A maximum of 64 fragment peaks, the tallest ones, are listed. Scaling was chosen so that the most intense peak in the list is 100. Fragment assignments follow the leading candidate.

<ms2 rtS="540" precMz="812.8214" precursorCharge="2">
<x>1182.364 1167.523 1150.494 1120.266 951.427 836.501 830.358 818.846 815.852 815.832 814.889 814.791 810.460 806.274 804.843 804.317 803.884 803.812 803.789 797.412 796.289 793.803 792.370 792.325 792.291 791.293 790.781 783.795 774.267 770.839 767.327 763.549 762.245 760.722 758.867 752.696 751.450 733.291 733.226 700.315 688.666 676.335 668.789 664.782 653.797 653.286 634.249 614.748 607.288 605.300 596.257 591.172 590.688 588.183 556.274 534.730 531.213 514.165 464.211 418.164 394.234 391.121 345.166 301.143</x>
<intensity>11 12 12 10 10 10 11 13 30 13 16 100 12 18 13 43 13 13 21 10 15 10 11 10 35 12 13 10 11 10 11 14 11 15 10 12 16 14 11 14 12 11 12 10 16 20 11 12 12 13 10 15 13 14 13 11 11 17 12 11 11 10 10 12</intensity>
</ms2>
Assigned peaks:
590.688 b10^2
605.300 y5
676.335 y6
803.812 precursor-H2O^2
804.317 precursor-NH3^2
1150.494 y11-NH3
1167.523 y11
Peptide: C(+57.02)C(+57.02)HSESSTAC(+57.02)LNAK (tentative)

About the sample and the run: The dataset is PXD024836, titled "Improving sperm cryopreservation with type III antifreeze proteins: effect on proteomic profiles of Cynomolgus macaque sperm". Recorded for this sample: organism: Macaca fascicularis; material: sperm. The proteins were cleaved with trypsin. The instrument used was timsTOF Pro.